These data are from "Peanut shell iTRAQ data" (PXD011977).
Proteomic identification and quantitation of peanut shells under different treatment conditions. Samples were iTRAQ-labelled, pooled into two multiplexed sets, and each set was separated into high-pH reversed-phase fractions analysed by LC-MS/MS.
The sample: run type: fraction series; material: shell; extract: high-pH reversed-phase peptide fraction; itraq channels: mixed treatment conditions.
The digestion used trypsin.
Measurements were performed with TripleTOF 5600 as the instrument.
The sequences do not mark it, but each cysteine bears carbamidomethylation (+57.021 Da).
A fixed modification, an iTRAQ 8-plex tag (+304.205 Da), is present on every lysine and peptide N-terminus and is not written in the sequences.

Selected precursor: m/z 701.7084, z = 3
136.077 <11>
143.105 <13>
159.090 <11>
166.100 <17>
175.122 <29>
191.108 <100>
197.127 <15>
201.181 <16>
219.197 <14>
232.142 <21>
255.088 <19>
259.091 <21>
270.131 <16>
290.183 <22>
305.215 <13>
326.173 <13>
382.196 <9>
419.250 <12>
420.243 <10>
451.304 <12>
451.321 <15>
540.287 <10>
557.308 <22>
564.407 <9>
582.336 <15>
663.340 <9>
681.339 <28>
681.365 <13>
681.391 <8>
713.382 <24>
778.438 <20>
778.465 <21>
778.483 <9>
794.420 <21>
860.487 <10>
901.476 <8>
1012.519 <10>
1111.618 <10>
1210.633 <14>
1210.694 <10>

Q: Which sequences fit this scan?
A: NFDLVGNNFPVFFIR (0.99)

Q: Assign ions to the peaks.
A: y1 = 175.122; b1 = 419.250; y4 = 582.336; b3-H2O = 663.340; b3 = 681.339; y5 = 681.391; y6 = 778.465; b4 = 794.420; y10 = 1210.633

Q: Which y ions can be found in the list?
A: y1, y4, y5, y6 and y10.